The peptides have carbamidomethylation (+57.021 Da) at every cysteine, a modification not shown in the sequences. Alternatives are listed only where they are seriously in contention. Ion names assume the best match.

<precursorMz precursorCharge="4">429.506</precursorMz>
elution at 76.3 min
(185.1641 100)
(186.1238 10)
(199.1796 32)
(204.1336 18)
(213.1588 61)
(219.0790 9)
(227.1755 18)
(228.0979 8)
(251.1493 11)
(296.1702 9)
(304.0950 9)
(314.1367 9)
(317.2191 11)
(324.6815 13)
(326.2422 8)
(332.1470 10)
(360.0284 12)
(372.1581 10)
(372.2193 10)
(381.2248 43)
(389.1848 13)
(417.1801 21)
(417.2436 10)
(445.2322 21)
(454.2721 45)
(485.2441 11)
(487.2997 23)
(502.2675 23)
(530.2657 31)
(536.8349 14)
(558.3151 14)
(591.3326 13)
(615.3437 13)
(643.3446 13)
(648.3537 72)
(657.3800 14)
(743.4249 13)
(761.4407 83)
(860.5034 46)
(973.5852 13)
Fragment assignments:
  204.13 y2 +GK
  317.22 y3 +L
  454.27 y4 +H
  591.33 y5 +H
  296.17 y5^2
  648.35 y6 +G
  324.68 y6^2
  761.44 y7 +L
  381.22 y7^2
  860.50 y8 +V
  973.59 y9 +I
  487.30 y9^2
  536.83 y10^2 +V
  227.18 b2 +LL
  530.27 b5 +GN(deam)M
  643.34 b6 +I
  186.12 y2-H2O
  199.18 a2
  502.27 a5
  185.16 IV-CO internal
  213.16 IV internal
  251.15 HL internal
  304.10 GN(deam)M internal
  326.24 IVI internal
  332.15 GHH internal
  417.18 LGN(deam)M internal
  445.23 LGHH internal
Leading candidate: LLGN(deam)MIVIVLGHHLGK, probability 95%
Mods: deamidation on N4 | Backbone bonds with an ion: 11 of 15 | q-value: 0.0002 | Measured neutral mass: 1713.995 Da | Stretches of unproven order: G3-M5, G15-K16

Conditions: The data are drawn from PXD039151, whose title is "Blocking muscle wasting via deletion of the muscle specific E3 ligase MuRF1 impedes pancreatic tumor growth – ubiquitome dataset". The biological source of the sample is Mus musculus. Sample details: material: tibialis anterior muscle (pooled); extract: diGly (K-ε-GG) ubiquitin remnant peptide enrichment. Proteolysis: trypsin. Fragmentation was carried out by HCD, with Orbitrap Fusion Lumos as the instrument.